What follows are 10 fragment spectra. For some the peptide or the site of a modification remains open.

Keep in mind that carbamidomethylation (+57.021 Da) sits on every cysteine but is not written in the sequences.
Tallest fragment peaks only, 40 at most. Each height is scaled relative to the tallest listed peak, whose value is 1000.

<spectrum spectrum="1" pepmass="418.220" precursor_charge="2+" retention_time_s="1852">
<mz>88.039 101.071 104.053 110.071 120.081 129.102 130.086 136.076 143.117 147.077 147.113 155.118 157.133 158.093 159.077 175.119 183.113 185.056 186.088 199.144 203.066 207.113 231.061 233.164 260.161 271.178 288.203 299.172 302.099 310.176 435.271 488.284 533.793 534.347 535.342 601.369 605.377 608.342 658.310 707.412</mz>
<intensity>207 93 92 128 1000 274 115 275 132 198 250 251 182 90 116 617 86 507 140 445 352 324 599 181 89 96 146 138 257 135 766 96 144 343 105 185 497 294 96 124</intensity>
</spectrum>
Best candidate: DDAVFIR
Conf.: secure
Also possible: none in contention
PTMs: none | Matched intensity: 46% | Source protein: TNF receptor-associated factor 4 (TRAF4, Q9BUZ4) | Precursor neutral mass: 834.425 Da | Stretches of unproven order: none
Assignments: 175.12 [y1], 288.20 [y2], 435.27 [y3], 605.38 [y5], 231.06 [b2], 302.10 [b3], 158.09 [y1-NH3], 271.18 [y2-NH3], 88.04 [a1], 203.07 [a2], 120.08 [F immonium]

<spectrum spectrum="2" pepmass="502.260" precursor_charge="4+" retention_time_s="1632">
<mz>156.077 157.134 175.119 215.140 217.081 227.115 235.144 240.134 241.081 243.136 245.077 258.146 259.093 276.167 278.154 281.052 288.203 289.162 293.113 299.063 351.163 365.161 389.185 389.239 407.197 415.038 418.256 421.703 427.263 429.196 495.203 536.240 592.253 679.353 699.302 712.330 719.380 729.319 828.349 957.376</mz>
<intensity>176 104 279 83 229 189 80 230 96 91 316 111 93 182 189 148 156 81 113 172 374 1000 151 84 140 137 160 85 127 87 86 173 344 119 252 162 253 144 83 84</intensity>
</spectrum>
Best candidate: EKGTVIKPPVEEYEEMK
Conf.: secure
Also possible: none in contention
PTMs: none | Matched intensity: 23% | Source protein: Ankycorbin (RAI14, Q9P0K7) | Precursor neutral mass: 2005.011 Da | Stretches of unproven order: E1-K2, G3-P8, P9-E11, M16-K17
Assignments: 278.15 [y2], 407.20 [y3], 536.24 [y4], 699.30 [y5], 828.35 [y6], 258.15 [b2], 427.26 [b8²⁺], 389.19 [y3-H2O], 240.13 [b2-H2O], 418.26 [b8-H2O²⁺]

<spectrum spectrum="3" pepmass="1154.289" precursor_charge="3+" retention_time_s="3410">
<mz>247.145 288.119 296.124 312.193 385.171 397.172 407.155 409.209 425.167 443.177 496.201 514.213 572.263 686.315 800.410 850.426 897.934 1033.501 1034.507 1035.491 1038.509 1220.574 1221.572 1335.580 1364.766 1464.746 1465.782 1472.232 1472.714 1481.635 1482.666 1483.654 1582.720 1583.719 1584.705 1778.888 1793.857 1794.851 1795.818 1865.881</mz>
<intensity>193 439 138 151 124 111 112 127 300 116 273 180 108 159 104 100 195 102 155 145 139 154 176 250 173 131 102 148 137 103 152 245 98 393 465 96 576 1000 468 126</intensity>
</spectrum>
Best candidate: FVVDGDTPLIENGKVVSIIAELLSTKTDMVEK
Conf.: uncertain
Also possible: none in contention
Precursor neutral mass: 3459.845 Da
Assignments: 850.43 [y7], 1038.51 [y9], 1464.75 [y13], 247.15 [b2]

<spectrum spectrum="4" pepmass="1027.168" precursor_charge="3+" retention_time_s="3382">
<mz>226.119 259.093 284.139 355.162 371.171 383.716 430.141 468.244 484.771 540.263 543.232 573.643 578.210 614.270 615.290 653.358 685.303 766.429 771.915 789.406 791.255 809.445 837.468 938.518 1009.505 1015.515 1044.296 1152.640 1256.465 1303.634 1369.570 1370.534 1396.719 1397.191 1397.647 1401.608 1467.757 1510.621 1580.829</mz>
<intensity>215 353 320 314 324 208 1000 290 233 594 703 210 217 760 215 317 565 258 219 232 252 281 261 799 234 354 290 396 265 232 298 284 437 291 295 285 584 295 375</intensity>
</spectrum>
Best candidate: QFGMMQSQIGYDILAEDTITALLHNNR
Conf.: probable
Also possible: none in contention
PTMs: none | Matched intensity: 34% | Source protein: Inositol 1,4,5-trisphosphate-gated calcium channel ITPR3 (ITPR3, Q14573) | Precursor neutral mass: 3078.482 Da | Stretches of unproven order: Q1-I13, E16-D17, T18-I19, H24-R27
Assignments: 540.26 [y4], 653.36 [y5], 766.43 [y6], 383.72 [y6²⁺], 837.47 [y7], 938.52 [y8], 1152.64 [y10], 1396.72 [y12], 1467.76 [y13], 1580.83 [y14], 578.21 [b5-NH3], 1369.57 [b12-NH3]

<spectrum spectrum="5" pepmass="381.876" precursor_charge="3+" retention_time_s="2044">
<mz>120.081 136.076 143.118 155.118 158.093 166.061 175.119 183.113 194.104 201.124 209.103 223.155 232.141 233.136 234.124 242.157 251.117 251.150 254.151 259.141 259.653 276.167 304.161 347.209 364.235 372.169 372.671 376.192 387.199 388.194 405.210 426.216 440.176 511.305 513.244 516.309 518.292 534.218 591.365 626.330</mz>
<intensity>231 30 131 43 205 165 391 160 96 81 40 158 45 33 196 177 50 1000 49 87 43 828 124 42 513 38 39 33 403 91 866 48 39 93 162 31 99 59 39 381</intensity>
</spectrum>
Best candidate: GDRPLSLTER
Conf.: secure
Also possible: none in contention
PTMs: none | Matched intensity: 36% | Source protein: Leucine-rich repeats and immunoglobulin-like domains protein 1 (LRIG1, Q96JA1) | Precursor neutral mass: 1142.606 Da | Stretches of unproven order: G1-P4, L5-S6
Assignments: 175.12 [y1], 304.16 [y2], 405.21 [y3], 518.29 [y4], 259.65 [y4²⁺], 426.22 [b4], 626.33 [b6], 158.09 [y1-NH3], 387.20 [y3-H2O], 194.10 [y3-H2O²⁺]

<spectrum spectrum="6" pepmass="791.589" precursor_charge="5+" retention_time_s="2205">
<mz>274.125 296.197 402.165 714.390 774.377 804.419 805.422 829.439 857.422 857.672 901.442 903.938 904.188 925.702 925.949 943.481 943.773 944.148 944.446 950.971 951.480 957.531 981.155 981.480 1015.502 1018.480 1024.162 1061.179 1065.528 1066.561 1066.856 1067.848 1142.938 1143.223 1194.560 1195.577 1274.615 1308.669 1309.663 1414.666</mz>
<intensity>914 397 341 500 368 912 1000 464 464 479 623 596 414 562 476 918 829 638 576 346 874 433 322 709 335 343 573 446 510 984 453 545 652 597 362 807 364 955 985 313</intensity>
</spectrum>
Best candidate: LAASGEGGLQELSGHFENQKVMYGFCSVKDSQAALPK
Conf.: uncertain
Also possible: none in contention
Precursor neutral mass: 3952.909 Da
Assignments: 829.44 [y8], 957.53 [y9], 901.44 [y16²⁺], 950.97 [y17²⁺], 1414.67 [y25²⁺], 981.16 [y26³⁺], 1024.16 [y27³⁺], 1066.86 [y28³⁺], 1195.58 [b13-H2O], 1018.48 [b20-H2O²⁺], 402.17 [int DSQA]

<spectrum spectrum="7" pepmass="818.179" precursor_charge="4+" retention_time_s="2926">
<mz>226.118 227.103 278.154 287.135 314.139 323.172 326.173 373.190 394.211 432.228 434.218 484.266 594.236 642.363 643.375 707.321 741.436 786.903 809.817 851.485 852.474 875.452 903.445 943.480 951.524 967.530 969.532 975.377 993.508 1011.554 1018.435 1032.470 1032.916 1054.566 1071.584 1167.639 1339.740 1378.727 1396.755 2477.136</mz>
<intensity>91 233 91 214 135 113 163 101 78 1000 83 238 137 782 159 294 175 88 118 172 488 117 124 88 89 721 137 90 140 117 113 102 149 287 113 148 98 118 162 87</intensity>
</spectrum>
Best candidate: TGQFCLPVSLEKPPQAYSVLSPEVPLPGMK
Conf.: probable
Also possible: none in contention
PTMs: only the fixed ones | Matched intensity: 69% | Source protein: Dedicator of cytokinesis protein 7 (DOCK7, Q96N67) | Precursor neutral mass: 3268.687 Da | Stretches of unproven order: T1-Q3, F4-C5, P7-V8, S9-V19, P22-E23, P25-L26, P27-G28, M29-K30
Assignments: 278.15 [y2], 432.23 [y4], 642.36 [y6], 741.44 [y7], 967.53 [y9], 484.27 [y9²⁺], 1054.57 [y10], 1167.64 [y11], 287.14 [b3], 594.24 [b5], 707.32 [b6], 903.45 [b8], 852.47 [y8-H2O], 993.51 [b18-H2O²⁺], 226.12 [int PQ], 227.10 [int PE], 323.17 [int PPQ], 326.17 [int PEV], 394.21 [int PPQA]

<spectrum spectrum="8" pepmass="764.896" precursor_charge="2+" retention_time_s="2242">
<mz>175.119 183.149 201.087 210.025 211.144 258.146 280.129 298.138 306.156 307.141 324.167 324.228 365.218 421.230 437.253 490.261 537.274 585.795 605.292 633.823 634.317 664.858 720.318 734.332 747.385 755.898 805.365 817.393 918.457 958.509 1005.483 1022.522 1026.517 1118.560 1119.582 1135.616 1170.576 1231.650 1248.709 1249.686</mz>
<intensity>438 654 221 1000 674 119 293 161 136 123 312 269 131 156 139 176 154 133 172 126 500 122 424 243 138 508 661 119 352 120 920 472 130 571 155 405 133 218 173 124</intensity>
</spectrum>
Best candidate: EAPLLSLAEDSQQK
Conf.: secure
Also possible: none in contention
PTMs: none | Matched intensity: 41% | Source protein: Protein moonraker (KIAA0753, Q2KHM9) | Precursor neutral mass: 1527.777 Da | Stretches of unproven order: E1-A2, S11-K14
Assignments: 490.26 [y4], 605.29 [y5], 734.33 [y6], 805.37 [y7], 918.46 [y8], 1005.48 [y9], 1118.56 [y10], 1231.65 [y11], 664.86 [y12²⁺], 201.09 [b2], 298.14 [b3], 258.15 [y2-NH3], 280.13 [b3-H2O], 755.90 [p-H2O²⁺], 324.23 [int PLL]

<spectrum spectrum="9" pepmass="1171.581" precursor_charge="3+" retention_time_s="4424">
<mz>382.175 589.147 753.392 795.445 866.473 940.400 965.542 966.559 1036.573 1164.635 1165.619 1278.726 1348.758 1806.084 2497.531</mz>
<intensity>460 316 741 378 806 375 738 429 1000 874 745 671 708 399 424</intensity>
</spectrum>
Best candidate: EKMTQIM[Oxidation]FEAFNTPAM[Oxidation]YVAIQAVLSLYASGR
Conf.: outside chance
Also possible: EKM[Oxidation]TQIM[Oxidation]FEAFNTPAMYVAIQAVLSLYASGR [outside chance]; EKM[Oxidation]TQIMFEAFNTPAM[Oxidation]YVAIQAVLSLYASGR [outside chance]
The site of the modification is ambiguous.
Precursor neutral mass: 3511.721 Da
Assignments for the leading candidate: 753.39 [y7], 866.47 [y8], 965.54 [y9], 1036.57 [y10], 1164.64 [y11], 1348.76 [y13]

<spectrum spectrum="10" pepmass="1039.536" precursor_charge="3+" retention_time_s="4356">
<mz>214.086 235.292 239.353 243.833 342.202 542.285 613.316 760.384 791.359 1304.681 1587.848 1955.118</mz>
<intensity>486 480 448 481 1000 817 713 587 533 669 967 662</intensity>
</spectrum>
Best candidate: [Acetyl]-SLVAEAFVSQIAAAEPWPENATLYQQLK
Conf.: uncertain
Also possible: none in contention
Precursor neutral mass: 3115.586 Da
Assignments: 1304.68 [y11], 342.20 [b3], 542.29 [b5], 613.32 [b6], 760.38 [b7]

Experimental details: Species: Homo sapiens. Sample details: strain: HEK293T; material: cells; genotype: overexpression of GFP-USF2; treatment: GFP-Trap pull-down (bait GFP-USF2); extract: GFP-Trap eluate. Enzymatic digestion was performed using trypsin. How were the spectra acquired? On Orbitrap Exploris 240, using HCD.